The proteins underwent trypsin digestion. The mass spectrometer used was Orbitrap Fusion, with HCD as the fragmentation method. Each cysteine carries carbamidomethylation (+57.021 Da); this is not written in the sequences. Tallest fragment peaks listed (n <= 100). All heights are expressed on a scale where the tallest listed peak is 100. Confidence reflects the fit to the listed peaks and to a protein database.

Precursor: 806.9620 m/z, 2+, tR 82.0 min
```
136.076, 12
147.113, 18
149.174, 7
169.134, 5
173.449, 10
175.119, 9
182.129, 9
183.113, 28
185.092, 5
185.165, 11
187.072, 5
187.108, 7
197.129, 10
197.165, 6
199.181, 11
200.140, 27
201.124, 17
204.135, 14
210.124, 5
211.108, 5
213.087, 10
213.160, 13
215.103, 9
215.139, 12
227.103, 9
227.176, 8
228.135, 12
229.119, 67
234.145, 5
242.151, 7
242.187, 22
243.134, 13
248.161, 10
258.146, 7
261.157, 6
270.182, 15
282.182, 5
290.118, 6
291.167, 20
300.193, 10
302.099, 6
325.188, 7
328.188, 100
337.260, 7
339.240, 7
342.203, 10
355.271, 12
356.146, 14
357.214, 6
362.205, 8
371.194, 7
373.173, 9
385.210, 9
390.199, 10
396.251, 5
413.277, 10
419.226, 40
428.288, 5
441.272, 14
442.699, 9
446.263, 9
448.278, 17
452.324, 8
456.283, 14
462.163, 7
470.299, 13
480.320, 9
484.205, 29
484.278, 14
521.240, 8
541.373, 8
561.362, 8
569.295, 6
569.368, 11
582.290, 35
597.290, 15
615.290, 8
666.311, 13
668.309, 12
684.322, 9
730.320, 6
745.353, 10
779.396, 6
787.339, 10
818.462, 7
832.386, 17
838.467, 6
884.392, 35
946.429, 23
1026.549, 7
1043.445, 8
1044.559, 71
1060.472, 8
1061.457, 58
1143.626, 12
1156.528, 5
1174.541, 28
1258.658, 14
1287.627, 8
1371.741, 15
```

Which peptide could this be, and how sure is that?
{"LKLDVPEEQISLTK": "99%"}

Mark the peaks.
147.11 -> y1; 242.19 -> b2; 248.16 -> y2; 337.26 -> b3-H2O; 355.27 -> b3; 448.28 -> y4; 470.30 -> b4; 541.37 -> a5; 561.36 -> y5; 569.37 -> b5; 818.46 -> y7; 1026.55 -> y9-H2O; 1044.56 -> y9; 1143.63 -> y10; 1258.66 -> y11; 1371.74 -> y12
Likely also present: IDVLINNSYYGASGK (2+), giving 204.14 -> y2; 229.12 -> b2; 291.17 -> y3; 328.19 -> b3; 362.21 -> y4; 419.23 -> y5; 441.27 -> b4; 582.29 -> y6; 745.35 -> y7; 832.39 -> y8; 946.43 -> y9; 1060.47 -> y10